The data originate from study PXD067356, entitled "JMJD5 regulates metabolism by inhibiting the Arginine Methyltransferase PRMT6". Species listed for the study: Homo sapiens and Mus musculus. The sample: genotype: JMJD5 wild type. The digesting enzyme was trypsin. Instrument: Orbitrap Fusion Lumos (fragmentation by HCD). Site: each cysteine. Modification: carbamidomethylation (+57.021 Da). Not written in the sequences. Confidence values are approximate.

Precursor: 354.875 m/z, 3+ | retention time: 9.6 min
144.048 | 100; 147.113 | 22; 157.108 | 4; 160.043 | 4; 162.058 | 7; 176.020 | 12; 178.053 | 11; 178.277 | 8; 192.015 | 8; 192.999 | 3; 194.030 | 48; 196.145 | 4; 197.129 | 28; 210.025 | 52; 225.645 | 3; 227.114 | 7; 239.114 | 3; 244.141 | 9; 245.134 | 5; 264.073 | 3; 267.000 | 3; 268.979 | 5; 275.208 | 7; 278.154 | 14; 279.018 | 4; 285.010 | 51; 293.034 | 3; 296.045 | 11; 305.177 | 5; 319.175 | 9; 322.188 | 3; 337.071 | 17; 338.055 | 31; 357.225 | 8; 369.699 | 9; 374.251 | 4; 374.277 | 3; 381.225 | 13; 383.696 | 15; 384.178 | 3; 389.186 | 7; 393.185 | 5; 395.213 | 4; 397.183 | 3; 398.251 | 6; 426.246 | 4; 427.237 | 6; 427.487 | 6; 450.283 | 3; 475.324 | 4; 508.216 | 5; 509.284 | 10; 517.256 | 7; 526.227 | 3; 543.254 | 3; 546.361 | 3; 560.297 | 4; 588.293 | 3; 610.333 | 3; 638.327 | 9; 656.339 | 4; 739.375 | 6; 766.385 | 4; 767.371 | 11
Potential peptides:
1. SRICATVKK: 0.90
Modifications: only the fixed ones
Calculated mass: 1061.6015 Da
Intensity explained: 11%
Bond coverage: 7 of 8
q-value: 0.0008
Protein match: Spindle and kinetochore-associated protein 2 (SKA2, Q8WVK7)
Position in protein: 76-84
Protein's organism: Homo sapiens
Precursor neutral mass: 1061.603 Da
Residues whose order the peaks leave open: S1-R2
Ions assigned:
147.113,y1+
227.114,b2-NH3+
244.141,b2+
275.208,y2+
357.225,b3+
374.277,y3+
475.324,y4+
517.256,b4+
546.361,y5+
560.297,a5+
588.293,b5+